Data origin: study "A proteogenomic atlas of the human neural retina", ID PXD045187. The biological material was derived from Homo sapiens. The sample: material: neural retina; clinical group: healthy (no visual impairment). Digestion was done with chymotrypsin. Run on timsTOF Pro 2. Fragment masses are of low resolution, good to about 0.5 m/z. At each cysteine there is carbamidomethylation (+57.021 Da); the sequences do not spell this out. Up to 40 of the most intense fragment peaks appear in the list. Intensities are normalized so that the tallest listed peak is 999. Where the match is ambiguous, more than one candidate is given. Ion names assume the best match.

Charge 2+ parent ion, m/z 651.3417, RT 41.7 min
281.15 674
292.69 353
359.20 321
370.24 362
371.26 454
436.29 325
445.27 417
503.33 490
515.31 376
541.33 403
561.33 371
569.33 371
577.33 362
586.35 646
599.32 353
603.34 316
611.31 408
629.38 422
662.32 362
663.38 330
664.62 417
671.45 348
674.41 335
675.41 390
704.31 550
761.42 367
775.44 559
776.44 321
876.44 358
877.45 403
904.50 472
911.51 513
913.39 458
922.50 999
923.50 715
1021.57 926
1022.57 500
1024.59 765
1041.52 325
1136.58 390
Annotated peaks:
mz,ion
281.15,y2 +DF
1041.52,y9
561.33,b5
674.41,b6 +I
775.44,b7 +T
922.50,b8 +F
1021.57,b9 +V
1136.58,b10 +D
904.50,b8-H2O
776.44,b7 13C
923.50,b8 13C
1022.57,b9 13C
Rank 1: FLGDKITFVDF
Match confidence: 99%
Modified residues: none
Chemical formula: C64H92N12O17
Intensity explained: 36%
Bonds covered: 7 of 10
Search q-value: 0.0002
Source protein: Glutathione S-transferase Mu 2 (GSTM2, P28161)
Location: 148-158
Organism: Homo sapiens